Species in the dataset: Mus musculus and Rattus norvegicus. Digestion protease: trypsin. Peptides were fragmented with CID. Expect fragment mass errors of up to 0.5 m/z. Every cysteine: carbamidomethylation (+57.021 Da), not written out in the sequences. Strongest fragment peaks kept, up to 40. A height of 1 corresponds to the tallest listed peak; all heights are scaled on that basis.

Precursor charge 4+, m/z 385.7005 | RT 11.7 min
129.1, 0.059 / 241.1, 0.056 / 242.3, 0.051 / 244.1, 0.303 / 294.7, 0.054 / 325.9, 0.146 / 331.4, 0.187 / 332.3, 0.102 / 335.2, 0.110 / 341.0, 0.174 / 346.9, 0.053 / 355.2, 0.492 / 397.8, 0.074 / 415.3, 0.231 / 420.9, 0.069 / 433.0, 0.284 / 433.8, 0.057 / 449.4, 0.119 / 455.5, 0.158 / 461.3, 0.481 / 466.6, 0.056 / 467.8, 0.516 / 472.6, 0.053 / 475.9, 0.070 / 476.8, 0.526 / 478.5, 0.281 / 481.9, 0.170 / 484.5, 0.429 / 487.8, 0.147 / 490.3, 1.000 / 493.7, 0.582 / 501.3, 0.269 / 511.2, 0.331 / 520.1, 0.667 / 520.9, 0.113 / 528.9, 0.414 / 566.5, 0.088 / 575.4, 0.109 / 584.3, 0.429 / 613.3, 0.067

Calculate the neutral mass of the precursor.
Computed: 1538.773 Da. Method: (m/z − 1.00728) × 4.

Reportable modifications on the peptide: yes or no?
Modifications to report: none.

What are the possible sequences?
ASARPRPESSQEPK
Confidence: 99%

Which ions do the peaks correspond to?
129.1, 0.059 y_1-H2O / 241.1, 0.056 ? / 242.3, 0.051 ? / 244.1, 0.303 y_2 / 294.7, 0.054 y_5++ / 325.9, 0.146 ? / 331.4, 0.187 ? / 332.3, 0.102 ? / 335.2, 0.110 ? / 341.0, 0.174 ? / 346.9, 0.053 ? / 355.2, 0.492 ? / 397.8, 0.074 ? / 415.3, 0.231 ? / 420.9, 0.069 ? / 433.0, 0.284 b_12+++ or b_8++ / 433.8, 0.057 ? / 449.4, 0.119 ? / 455.5, 0.158 ? / 461.3, 0.481 y_12+++ / 466.6, 0.056 ? / 467.8, 0.516 ? / 472.6, 0.053 ? / 475.9, 0.070 ? / 476.8, 0.526 b_9++ / 478.5, 0.281 ? / 481.9, 0.170 ? / 484.5, 0.429 ? / 487.8, 0.147 ? / 490.3, 1.000 y_13+++ / 493.7, 0.582 ? / 501.3, 0.269 y_4 / 511.2, 0.331 ? / 520.1, 0.667 ? / 520.9, 0.113 ? / 528.9, 0.414 ? / 566.5, 0.088 ? / 575.4, 0.109 b_11-H2O++ / 584.3, 0.429 b_11++ / 613.3, 0.067 ?

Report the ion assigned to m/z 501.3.
The signal at m/z 501.3 corresponds to y_4, namely the last 4 residues (QEPK), charge 1+.